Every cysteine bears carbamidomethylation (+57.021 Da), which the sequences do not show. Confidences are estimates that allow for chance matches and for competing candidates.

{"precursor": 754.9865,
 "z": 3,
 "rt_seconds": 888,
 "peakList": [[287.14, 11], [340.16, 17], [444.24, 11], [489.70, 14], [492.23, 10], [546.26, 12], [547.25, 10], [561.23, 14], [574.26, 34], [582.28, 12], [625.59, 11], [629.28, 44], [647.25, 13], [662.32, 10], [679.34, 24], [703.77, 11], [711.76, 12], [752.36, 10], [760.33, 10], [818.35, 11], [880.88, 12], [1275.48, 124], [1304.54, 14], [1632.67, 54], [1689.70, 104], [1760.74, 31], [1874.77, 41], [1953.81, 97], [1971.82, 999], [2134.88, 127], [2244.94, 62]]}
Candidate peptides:
1. GAYPNAGPIEWDSEM[+15.9949]HGMER, 0.95
Elemental formula: C96H139N27O33S2
Mass error: -4.1 ppm
Share of listed intensity explained: 87%
Backbone bonds with an ion: 10 of 19
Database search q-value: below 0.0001
Protein: Uncharacterized protein (Amuc_1409, B2UKV9)
Residues: 39-58
Ion assignments: y(4) = 492.23, b(6) = 574.26, y(5) = 629.28, y(10)++ = 647.25, y(11)++ = 711.76, y(15)++ = 880.88, y(10)-H2O = 1275.48, y(13) = 1632.67, y(14) = 1689.70, y(15) = 1760.74, y(16) = 1874.77, y(17)-H2O = 1953.81, y(17) = 1971.82, y(18) = 2134.88

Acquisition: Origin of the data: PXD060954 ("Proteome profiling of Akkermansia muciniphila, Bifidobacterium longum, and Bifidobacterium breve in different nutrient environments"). The sample originates from Akkermansia muciniphila ATCC BAA-835. Sample details: strain: ATCC BAA-835; treatment: monoculture; medium: BHI base medium; material: cell pellet; time: 24 h. Proteolysis was carried out with trypsin. Mass spectrometer: timsTOF Pro.